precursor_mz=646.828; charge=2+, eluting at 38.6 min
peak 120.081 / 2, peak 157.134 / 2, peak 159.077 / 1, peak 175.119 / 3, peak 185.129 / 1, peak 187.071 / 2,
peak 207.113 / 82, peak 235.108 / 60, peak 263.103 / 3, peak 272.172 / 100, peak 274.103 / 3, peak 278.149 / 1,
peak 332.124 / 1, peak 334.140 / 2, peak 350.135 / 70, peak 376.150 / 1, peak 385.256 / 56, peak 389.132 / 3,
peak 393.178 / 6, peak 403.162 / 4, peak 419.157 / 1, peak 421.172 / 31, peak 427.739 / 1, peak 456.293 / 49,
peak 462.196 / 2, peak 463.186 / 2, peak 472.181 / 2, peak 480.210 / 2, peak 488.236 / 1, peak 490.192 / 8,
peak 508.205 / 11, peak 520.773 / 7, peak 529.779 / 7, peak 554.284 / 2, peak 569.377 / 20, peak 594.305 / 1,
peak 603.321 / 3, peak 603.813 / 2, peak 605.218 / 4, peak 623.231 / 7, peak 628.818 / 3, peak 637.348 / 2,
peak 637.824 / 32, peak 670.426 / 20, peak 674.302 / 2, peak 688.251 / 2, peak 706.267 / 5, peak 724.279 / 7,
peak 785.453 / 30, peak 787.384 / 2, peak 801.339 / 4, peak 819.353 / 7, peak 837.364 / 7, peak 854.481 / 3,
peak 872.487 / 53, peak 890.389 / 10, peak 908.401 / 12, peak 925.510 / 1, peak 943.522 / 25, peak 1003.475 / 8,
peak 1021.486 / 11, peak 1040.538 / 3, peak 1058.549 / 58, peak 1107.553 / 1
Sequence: SFDASDTLALPR
Chance of being right: 99%
Alternative assignments: none
PTMs: none
Calculated monoisotopic mass: 1291.6408 Da
Bond coverage: 10 of 11
Measured neutral mass: 1291.641 Da
Peak labels: 120.081 (immonium F), 157.134 (int(LA-CO)), 159.077 (int(AS)), 175.119 (y1), 185.129 (int(LA)), 187.071 (int(DA)), 207.113 (a2), 235.108 (b2), 263.103 (int(FD)), 272.172 (y2), 274.103 (int(DAS)), 332.124 (b3-H2O), 334.140 (int(FDA)), 350.135 (b3), 385.256 (y3), 389.132 (int(DASD)), 393.178 (a4), 403.162 (b4-H2O), 421.172 (b4), 427.739 (y8-H2O++), 456.293 (y4), 480.210 (a5), 490.192 (b5-H2O), 508.205 (b5), 520.773 (y10-H2O++), 529.779 (y10++), 569.377 (y5), 594.305 (y11-H2O++), 605.218 (b6-H2O), 623.231 (b6), 637.824 (parent-H2O++), 670.426 (y6), 706.267 (b7-H2O), 724.279 (b7), 785.453 (y7), 819.353 (b8-H2O), 837.364 (b8), 854.481 (y8-H2O), 872.487 (y8), 890.389 (b9-H2O), 908.401 (b9), 925.510 (y9-H2O), 943.522 (y9), 1003.475 (b10-H2O), 1021.486 (b10), 1040.538 (y10-H2O), 1058.549 (y10)

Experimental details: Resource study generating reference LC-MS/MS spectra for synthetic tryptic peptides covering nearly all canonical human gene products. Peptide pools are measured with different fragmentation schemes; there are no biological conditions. Experimental condition: run type: standard. For these spectra the fragmentation method was HCD. Sample: chemically synthesised peptides.